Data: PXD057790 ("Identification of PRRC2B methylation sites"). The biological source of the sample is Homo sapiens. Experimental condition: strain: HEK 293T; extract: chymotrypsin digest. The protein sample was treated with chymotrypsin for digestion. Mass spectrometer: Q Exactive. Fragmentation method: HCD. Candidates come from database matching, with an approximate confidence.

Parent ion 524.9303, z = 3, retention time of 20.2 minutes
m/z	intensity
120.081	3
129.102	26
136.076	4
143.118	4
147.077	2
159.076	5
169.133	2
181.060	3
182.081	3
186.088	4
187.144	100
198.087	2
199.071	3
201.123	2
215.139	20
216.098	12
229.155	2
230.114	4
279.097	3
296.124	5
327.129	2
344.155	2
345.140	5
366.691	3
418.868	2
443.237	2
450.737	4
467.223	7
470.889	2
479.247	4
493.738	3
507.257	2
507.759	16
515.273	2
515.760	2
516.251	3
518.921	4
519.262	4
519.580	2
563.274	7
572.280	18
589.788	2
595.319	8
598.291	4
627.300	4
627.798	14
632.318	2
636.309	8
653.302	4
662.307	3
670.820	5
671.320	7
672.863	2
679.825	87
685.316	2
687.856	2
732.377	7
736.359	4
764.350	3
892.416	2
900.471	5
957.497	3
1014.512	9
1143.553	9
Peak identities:
182.081	y1
467.223	y3
595.319	y4
732.377	y5
366.691	y5++
900.471	y7
450.737	y7++
957.497	y8
479.247	y8++
1014.512	y9
507.759	y9++
1143.553	y10
572.280	y10++
636.309	y11++
679.825	y12++
215.139	b2
563.274	y10-H2O++
627.300	y11-H2O++
627.798	y11-NH3++
670.820	y12-H2O++
187.144	a2
518.921	precursor-H2O+++
198.087	int. SQ-H2O
201.123	int. LS
216.098	int. SQ
327.129	int. SQE-H2O
345.140	int. SQE
136.076	immonium Y
671.320	y12-H2O++ isotope
Best hit: TLSQEGGPAHKREY
Estimated confidence: 0.99
Calculated mass: 1571.7692 Da | Cleavages seen: 10 of 13 | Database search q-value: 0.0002